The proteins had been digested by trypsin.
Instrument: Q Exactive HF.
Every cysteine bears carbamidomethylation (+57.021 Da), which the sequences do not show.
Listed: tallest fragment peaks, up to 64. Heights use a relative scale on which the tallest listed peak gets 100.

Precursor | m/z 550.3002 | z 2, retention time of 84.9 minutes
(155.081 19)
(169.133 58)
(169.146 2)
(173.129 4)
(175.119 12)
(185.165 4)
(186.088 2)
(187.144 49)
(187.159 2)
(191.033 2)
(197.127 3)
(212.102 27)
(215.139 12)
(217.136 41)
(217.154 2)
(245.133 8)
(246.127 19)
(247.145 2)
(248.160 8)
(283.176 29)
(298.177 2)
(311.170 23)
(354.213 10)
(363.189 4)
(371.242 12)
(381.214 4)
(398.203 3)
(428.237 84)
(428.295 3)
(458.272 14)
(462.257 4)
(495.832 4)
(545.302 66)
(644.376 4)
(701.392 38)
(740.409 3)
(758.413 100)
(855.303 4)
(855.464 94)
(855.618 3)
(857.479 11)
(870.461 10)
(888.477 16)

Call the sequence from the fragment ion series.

The precursor at m/z 550.3002, charge 2+, has a neutral mass of 1098.586 Da.

From the C-terminus, the y series, with water plus one proton (19.018) as its origin:
y1 175.119: +156.101 = R
y3 371.242: +196.123 = maybe P + V; order not shown
y4 458.272: +87.030 = S
y5 545.302: +87.030 = S
y6 644.376: +99.074 = V
y7 701.392: +57.016 = G
y8 758.413: +57.021 = G
y9 855.464: +97.051 = P
Beyond the last y ion, up to the whole peptide (MH+): 244.13 = maybe F + P, or L/I + M; order not shown

Putting the steps together: {244.13}PGGVSS{196.123}R. This is not a full sequence.

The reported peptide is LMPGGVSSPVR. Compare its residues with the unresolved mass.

Gap 244.13 -> LM (244.125)
Gap 196.123 -> PV (196.121)
The whole peptide comes to 1098.586 Da, against 1098.586 measured.

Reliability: 99%
Fragment matches:
y8: 758.413
y9: 855.464
y9^2: 428.237
y5: 545.302
int. PV-CO: 169.133
a2: 217.136
y7: 701.392
int. PGG: 212.102
int. PGGV: 311.170
int. PG: 155.081
y4: 458.272
y3: 371.242
y1: 175.119
y3-NH3: 354.213
b2: 245.133
y6: 644.376
int. PV: 197.127
y8-H2O: 740.409
int. PGGVS: 398.203